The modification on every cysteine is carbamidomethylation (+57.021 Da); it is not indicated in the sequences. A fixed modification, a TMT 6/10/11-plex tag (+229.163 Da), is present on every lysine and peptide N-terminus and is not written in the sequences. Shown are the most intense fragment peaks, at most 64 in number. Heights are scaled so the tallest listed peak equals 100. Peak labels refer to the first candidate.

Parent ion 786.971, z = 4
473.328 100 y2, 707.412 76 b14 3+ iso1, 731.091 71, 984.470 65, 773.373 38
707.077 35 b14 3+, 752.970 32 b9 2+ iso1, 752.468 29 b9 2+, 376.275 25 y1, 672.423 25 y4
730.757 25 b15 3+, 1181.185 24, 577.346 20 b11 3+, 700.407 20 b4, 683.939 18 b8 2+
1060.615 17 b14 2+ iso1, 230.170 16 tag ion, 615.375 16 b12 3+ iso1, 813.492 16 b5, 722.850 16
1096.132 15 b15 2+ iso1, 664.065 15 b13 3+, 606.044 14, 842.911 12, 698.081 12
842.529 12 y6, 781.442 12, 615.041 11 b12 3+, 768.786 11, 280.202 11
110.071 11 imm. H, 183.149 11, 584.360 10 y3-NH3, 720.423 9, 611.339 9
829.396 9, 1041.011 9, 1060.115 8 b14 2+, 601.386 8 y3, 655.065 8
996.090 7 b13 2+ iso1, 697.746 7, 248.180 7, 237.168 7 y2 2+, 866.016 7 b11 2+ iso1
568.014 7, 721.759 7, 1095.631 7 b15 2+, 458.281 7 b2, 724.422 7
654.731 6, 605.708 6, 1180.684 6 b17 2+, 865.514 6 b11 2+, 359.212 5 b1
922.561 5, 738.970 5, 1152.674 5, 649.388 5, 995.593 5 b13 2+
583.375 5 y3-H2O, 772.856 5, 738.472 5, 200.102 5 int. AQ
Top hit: EVIELPVKHPELFEALGIAQPK
Conf.: almost certain
Modifications: only the fixed ones; Elemental formula: C139[13C]12H245N30[15N]3O38; Share of listed intensity explained: 60%; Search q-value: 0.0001; Protein match: Proteasome 26S subunit, ATPase 5 (PSMC5, A0ABI7XDB5); Position in protein: 223-244

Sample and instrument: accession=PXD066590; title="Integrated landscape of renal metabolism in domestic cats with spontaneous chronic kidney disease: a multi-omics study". The sample originates from Felis catus. Conditions of this sample: material: kidney medulla. Enzymatic digestion was performed using trypsin. Instrument: Orbitrap Fusion Lumos.